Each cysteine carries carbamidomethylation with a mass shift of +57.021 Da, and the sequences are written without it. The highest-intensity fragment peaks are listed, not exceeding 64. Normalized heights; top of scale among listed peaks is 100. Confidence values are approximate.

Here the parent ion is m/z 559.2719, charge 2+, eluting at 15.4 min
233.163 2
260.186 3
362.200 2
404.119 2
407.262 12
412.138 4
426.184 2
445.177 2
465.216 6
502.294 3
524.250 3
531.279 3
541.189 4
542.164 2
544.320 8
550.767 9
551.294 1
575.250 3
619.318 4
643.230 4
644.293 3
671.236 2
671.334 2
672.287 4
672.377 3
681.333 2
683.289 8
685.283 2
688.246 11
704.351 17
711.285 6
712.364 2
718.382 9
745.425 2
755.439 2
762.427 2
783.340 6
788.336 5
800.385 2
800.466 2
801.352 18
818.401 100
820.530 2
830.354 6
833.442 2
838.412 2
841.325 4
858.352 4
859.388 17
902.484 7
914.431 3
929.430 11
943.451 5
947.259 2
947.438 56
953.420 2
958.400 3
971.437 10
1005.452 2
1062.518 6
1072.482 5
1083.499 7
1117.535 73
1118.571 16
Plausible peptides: {"GLENCHFLK": "99%"}
Calculated monoisotopic mass: 1116.5386 Da; Backbone bonds with an ion: 7 of 8; Source protein: EF-hand domain-containing protein (PDIGIT_LOCUS15323, A0A9W4UTV9); Taxon: Periconia digitata; Stretches of unproven order: G1-L2
Matched peaks:
233.163 2 n/a
260.186 3 n/a
362.200 2 n/a
404.119 2 internal ENC
407.262 12 y3
412.138 4 internal NCH
426.184 2 n/a
445.177 2 n/a
465.216 6 y7-H2O^2
502.294 3 n/a
524.250 3 n/a
531.279 3 n/a
541.189 4 n/a
542.164 2 n/a
544.320 8 y4
550.767 9 precursor-NH3^2
551.294 1 n/a
575.250 3 n/a
619.318 4 n/a
643.230 4 n/a
644.293 3 n/a
671.236 2 n/a
671.334 2 n/a
672.287 4 n/a
672.377 3 n/a
681.333 2 n/a
683.289 8 a6
685.283 2 n/a
688.246 11 n/a
704.351 17 y5
711.285 6 b6
712.364 2 n/a
718.382 9 n/a
745.425 2 n/a
755.439 2 n/a
762.427 2 n/a
783.340 6 n/a
788.336 5 n/a
800.385 2 n/a
800.466 2 n/a
801.352 18 n/a
818.401 100 y6
820.530 2 n/a
830.354 6 a7
833.442 2 n/a
838.412 2 n/a
841.325 4 b7-NH3
858.352 4 b7
859.388 17 n/a
902.484 7 n/a
914.431 3 n/a
929.430 11 y7-H2O
943.451 5 n/a
947.259 2 n/a
947.438 56 y7
953.420 2 b8-H2O
958.400 3 n/a
971.437 10 b8
1005.452 2 n/a
1062.518 6 n/a
1072.482 5 n/a
1083.499 7 n/a
1117.535 73 precursor
1118.571 16 n/a

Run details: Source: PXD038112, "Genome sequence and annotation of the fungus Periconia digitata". Sampled organism(s): Periconia digitata. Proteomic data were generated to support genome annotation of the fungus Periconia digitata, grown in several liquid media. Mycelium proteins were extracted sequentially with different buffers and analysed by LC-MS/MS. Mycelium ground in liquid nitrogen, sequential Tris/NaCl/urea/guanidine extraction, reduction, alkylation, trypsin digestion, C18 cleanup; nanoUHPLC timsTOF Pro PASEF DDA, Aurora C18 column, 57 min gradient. Recorded for this sample: strain: Y3 (CNCM I-4278); material: mycelium. Peptides were produced with trypsin as the protease. The peptides were measured on timsTOF Pro.